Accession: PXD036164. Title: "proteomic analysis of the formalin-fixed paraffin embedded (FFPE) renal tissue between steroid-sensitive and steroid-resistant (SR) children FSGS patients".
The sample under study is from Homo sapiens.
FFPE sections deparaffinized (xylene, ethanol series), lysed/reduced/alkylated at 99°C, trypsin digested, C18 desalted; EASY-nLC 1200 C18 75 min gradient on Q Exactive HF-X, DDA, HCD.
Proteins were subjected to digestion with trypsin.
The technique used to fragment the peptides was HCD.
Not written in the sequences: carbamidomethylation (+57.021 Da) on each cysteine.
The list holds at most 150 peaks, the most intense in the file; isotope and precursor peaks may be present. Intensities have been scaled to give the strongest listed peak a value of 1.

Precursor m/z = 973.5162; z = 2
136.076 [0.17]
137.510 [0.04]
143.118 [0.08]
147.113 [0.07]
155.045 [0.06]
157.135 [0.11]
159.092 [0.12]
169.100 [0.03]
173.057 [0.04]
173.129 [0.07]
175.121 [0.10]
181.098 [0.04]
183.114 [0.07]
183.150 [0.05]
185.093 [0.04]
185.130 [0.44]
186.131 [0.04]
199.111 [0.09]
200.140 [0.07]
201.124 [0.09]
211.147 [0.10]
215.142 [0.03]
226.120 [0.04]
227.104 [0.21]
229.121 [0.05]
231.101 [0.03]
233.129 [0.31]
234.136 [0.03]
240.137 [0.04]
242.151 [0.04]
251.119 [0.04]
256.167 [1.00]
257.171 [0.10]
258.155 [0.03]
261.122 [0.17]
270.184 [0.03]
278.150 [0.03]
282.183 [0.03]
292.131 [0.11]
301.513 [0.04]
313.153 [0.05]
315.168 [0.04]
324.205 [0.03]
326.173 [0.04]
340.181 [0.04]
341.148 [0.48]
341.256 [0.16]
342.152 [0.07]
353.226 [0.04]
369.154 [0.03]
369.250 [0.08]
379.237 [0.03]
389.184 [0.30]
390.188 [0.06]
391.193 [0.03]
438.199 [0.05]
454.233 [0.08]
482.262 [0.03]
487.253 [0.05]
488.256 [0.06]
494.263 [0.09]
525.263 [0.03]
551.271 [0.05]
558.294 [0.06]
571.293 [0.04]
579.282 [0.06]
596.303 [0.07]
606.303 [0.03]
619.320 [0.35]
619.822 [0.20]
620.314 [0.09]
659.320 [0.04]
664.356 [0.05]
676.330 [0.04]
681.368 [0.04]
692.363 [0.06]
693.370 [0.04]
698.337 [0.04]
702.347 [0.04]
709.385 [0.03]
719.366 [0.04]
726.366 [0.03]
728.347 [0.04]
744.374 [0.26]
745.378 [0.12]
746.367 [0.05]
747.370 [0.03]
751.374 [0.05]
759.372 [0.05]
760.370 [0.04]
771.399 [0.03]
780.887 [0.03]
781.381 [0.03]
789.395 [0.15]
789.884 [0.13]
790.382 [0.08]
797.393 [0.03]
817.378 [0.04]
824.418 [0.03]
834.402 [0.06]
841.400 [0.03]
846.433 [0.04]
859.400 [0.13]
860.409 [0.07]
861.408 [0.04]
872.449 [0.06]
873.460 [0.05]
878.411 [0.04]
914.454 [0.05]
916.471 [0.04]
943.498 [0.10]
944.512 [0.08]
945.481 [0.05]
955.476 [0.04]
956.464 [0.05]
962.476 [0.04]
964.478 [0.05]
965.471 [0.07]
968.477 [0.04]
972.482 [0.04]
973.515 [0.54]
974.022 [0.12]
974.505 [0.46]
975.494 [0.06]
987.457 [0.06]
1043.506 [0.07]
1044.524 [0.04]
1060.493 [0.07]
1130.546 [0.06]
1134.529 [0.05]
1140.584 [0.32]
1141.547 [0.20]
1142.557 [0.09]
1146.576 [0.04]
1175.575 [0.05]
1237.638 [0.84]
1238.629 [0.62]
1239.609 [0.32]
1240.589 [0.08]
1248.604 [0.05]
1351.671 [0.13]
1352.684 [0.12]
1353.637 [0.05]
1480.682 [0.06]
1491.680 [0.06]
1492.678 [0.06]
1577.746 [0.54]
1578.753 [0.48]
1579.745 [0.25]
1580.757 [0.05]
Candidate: unidentified
Precursor neutral mass: 1945.018 Da